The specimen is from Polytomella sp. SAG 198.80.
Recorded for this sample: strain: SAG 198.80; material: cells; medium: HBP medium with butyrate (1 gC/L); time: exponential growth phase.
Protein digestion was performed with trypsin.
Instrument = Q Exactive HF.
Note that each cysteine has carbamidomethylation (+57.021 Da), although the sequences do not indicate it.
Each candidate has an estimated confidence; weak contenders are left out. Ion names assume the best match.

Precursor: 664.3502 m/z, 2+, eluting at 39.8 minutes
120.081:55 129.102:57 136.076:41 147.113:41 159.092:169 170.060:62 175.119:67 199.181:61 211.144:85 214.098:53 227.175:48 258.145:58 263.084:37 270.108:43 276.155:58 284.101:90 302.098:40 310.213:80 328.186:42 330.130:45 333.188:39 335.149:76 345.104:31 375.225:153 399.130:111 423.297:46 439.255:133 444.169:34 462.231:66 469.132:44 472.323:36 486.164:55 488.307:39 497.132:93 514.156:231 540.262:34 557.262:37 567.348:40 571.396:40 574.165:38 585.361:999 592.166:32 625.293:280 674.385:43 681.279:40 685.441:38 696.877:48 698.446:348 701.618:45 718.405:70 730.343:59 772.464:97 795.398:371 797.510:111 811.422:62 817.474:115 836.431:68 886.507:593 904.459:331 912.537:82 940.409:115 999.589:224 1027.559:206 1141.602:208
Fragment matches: 585.361 = y5, 698.446 = y6, 514.156 = b4-NH3, 1141.602 = y10, 1027.559 = y9, 159.092 = immonium W, 375.225 = y3, 439.255 = int(PLVE), 399.130 = b3-NH3, 797.510 = y7, 284.101 = b2-NH3, 211.144 = int(LP), 912.537 = y8, 310.213 = int(VLP), 258.145 = y2-H2O, 276.155 = y2, 129.102 = y1-H2O, 423.297 = int(VLPL), 330.130 = int(DDV), 328.186 = int(DVL), 147.113 = y1, 567.348 = y5-H2O, 488.307 = y4, 444.169 = int(NDDV), 345.104 = int(NDD)
Ranking:
  WNDDVLPLVEK, probability 0.99
Mass error: +2.9 ppm; Bonds covered: 10 of 10; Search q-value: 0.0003; From protein: TOG domain-containing protein (PPAR00522_LOCUS16125, A0A7S0VCH6); Order taken from the database: none